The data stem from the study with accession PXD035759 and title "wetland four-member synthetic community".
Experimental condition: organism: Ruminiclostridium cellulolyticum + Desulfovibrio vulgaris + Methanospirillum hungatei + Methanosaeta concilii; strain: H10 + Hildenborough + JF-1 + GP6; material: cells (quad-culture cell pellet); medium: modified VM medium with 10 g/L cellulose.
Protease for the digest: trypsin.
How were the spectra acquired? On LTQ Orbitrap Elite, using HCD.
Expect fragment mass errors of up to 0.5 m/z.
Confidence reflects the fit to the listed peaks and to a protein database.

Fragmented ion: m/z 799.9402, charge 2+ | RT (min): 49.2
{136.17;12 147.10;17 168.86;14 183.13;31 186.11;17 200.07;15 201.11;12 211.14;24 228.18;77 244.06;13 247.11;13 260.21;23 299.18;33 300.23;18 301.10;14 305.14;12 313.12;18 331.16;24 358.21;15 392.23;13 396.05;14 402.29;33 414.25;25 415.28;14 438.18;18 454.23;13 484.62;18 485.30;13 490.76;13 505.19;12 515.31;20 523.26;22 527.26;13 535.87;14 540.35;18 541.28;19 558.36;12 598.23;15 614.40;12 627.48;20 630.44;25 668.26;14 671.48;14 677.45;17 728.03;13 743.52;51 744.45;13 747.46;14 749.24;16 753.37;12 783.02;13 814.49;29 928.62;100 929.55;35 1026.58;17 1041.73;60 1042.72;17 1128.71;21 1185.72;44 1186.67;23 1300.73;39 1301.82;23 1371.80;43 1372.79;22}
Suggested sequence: LNADGSINALDIAALK - 99%
Calculated monoisotopic mass: 1597.8675 Da
Precursor error: -1.1 ppm
Share of listed intensity explained: 63%
Bonds covered: 14 of 15
Protein: Endo-1,4-beta-xylanase (Ccel_0750, B8I7X1)
Neutral mass: 1597.866 Da
Stretches of unproven order: L1-N2
Identified fragments:
* 147.10 = y1+
* 211.14 = b2-NH3+
* 228.18 = b2+
* 260.21 = y2+
* 299.18 = b3+
* 331.16 = y3+
* 402.29 = y4+
* 414.25 = b4+
* 454.23 = b5-NH3+
* 515.31 = y5+
* 540.35 = b6-H2O+
* 541.28 = b6-NH3+
* 558.36 = b6+
* 630.44 = y6+
* 671.48 = b7+
* 743.52 = y7+
* 744.45 = y7+ isotope
* 814.49 = y8+
* 928.62 = y9+
* 929.55 = y9+ isotope
* 1041.73 = y10+
* 1042.72 = y10+ isotope
* 1128.71 = y11+
* 1185.72 = y12+
* 1186.67 = y12+ isotope
* 1300.73 = y13+
* 1301.82 = y13+ isotope
* 1371.80 = y14+
* 1372.79 = y14+ isotope